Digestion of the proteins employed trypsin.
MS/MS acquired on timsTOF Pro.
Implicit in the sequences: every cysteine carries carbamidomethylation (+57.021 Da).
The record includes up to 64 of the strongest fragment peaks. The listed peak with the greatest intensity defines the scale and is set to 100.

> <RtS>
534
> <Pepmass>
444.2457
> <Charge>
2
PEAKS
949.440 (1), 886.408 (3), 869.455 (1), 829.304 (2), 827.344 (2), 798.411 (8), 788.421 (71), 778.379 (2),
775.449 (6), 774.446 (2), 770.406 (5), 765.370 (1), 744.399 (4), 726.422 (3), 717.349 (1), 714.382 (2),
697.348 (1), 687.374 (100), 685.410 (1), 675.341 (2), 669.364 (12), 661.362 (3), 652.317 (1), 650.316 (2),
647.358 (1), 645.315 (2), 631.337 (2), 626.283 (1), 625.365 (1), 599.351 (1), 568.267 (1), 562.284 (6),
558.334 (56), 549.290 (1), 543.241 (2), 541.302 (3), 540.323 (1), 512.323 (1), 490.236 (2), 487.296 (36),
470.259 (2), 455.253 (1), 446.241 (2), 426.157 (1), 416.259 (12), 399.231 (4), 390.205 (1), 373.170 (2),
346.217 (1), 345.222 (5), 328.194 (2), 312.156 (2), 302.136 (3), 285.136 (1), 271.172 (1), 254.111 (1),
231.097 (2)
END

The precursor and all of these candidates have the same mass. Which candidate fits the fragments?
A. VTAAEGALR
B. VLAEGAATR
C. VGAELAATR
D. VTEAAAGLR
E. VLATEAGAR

D
The number of matched b and y ions is 3 for A, 4 for B, 3 for C, 6 for D and 2 for E.

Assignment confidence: high
What each peak is: 345.222 is y3, 416.259 is y4, 487.296 is y5, 558.334 is y6, 687.374 is y7, 788.421 is y8, 271.172 is y2-NH3, 328.194 is y3-NH3, 399.231 is y4-NH3, 541.302 is y6-NH3, 669.364 is y7-H2O, 770.406 is y8-H2O, 312.156 is b3-H2O, 231.097 is internal TE, 373.170 is internal TEAA